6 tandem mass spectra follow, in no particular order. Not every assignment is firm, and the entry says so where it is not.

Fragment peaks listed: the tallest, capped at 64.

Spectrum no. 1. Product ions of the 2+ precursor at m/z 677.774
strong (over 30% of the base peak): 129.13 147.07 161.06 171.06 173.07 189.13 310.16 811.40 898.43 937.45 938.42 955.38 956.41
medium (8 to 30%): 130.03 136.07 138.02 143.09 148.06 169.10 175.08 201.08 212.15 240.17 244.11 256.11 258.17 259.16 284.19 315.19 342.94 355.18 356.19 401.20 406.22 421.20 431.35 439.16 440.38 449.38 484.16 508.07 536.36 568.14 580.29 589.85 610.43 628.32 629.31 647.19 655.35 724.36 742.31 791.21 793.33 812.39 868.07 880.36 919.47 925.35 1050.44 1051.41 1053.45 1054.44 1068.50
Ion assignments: {"147.07": "y1 +K", "310.16": "y2 +Y", "439.16": "y3 +E", "568.14": "y4 +E", "655.35": "y5 +S", "742.31": "y6 +S", "1053.45": "y9 +GSS(ph)", "189.13": "b2 +TS", "129.13": "y1-H2O", "421.20": "y3-H2O", "811.40": "y7-H3PO4", "898.43": "y8-H3PO4", "955.38": "y9-H3PO4", "1068.50": "y10-H3PO4", "171.06": "b2-H2O", "284.19": "b3-H2O", "161.06": "a2", "136.07": "immonium Y", "812.39": "y7-H3PO4 isotope", "956.41": "y9-H3PO4 isotope", "1054.44": "y9 isotope"}
Candidates, best first: {"TSIGSS(ph)SSEEYK": "55%", "TSIGS(ph)SSSEEYK": "30%", "TSIGSSS(ph)SEEYK": "10%"}
Measured neutral mass: 1353.533 Da

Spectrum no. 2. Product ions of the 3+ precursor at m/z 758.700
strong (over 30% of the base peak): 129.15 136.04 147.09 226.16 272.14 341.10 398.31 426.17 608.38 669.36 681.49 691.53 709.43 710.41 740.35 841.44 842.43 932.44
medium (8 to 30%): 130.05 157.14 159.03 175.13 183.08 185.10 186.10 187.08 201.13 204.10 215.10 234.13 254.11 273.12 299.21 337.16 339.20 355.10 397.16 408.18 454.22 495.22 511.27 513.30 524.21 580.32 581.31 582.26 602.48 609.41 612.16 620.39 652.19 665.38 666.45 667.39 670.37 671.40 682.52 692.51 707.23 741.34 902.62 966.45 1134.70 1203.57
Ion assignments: -
Candidates, best first: unidentified
Measured neutral mass: 2273.078 Da

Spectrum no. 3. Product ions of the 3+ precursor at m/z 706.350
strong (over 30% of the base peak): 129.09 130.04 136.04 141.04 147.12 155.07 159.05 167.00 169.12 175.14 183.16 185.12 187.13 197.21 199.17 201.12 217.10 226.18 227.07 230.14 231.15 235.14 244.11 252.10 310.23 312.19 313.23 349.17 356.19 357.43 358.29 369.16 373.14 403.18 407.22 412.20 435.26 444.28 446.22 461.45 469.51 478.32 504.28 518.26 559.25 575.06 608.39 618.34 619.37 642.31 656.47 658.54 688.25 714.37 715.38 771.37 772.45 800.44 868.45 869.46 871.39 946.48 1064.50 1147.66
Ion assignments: {"175.14": "y1 +R", "403.18": "y3 +PM", "504.28": "y4 +T", "714.37": "y6 +PL", "771.37": "y7 +G", "868.45": "y8 +P", "518.26": "y9^2 +S(ph)", "575.06": "y10^2 +I", "244.11": "b2 +KD", "373.14": "b3 +E", "187.13": "b3^2", "559.25": "b4 +W", "800.44": "b7 +GLA", "871.39": "b8 +A", "159.05": "immonium W", "869.46": "y8 isotope"}
Candidates, best first: {"KDEWGLAAPIS(ph)PGPLTPMR via the M+1 peak": "99%"}
Bonds covered: 13 of 18
Measured neutral mass: 2116.028 Da (M+1 peak)
Residues the ladder does not order: K1-D2, G5-A7, P14-L15, P17-M18

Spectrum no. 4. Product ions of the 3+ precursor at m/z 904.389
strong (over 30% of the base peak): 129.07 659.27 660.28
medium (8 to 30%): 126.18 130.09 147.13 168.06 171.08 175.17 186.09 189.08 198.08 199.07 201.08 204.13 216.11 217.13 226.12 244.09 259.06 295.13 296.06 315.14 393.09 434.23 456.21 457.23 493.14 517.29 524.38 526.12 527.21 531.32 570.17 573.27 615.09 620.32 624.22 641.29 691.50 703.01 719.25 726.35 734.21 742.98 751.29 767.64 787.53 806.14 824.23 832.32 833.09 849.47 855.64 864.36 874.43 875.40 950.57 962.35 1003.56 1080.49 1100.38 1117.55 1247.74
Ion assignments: {"147.13": "y1 +K", "204.13": "y2 +G", "434.23": "y4 +TE", "787.53": "y7 +KPQ", "874.43": "y8 +S", "1117.55": "y10 +NE", "824.23": "y15^2", "129.07": "y1-H2O", "186.09": "y2-H2O", "315.14": "y3-H2O", "641.29": "y6-H2O", "1080.49": "b10-H3PO4", "806.14": "b15-H3PO4^2", "189.08": "a2", "659.27": "y6 or y12^2", "1003.56": "y9 or y18^2", "875.40": "y8 isotope"}
Candidates, best first: {"SEPQS(ph)PTEELSEAENESKPQTEGK": "75%", "SEPQSPT(ph)EELSEAENESKPQTEGK": "10%", "SEPQSPTEELS(ph)EAENESKPQTEGK": "5%"}
Measured neutral mass: 2710.145 Da

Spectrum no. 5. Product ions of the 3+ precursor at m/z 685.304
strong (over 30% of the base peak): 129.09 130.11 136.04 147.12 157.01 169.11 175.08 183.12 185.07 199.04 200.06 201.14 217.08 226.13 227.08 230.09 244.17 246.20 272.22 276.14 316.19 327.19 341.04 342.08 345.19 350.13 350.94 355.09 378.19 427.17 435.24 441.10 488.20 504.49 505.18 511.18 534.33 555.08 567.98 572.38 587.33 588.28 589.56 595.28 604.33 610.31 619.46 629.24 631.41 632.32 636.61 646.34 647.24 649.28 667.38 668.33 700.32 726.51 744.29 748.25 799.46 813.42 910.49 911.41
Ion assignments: {"147.12": "y1 +K", "435.24": "y4 +SNS", "534.33": "y5 +V", "631.41": "y6 +P", "505.18": "y9^2 +PLS(ph)", "244.17": "b2 +EN", "345.19": "b3 +T", "572.38": "b10^2"}
Candidates, best first: {"ENTQIDDTEPLS(ph)PVSNSK": "98%"}
Bonds covered: 8 of 17
Measured neutral mass: 2052.890 Da
Residues the ladder does not order: E1-N2, Q4-E9, L11-S12, S15-S17

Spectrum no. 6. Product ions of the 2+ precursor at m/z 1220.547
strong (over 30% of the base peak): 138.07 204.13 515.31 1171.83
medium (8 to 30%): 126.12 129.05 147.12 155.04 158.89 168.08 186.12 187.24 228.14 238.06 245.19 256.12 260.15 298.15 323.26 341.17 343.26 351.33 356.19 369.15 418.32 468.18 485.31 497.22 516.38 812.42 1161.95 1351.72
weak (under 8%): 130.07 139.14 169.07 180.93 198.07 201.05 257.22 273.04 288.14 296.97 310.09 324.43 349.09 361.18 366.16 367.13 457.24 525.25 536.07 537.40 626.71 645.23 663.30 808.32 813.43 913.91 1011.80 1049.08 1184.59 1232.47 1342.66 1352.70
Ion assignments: -
Candidates, best first: unidentified
Measured neutral mass: 2439.079 Da

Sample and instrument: The analysed material came from Mus musculus. The instrument was Orbitrap Fusion Lumos. MS2 resolution: low (0.5 m/z tolerance).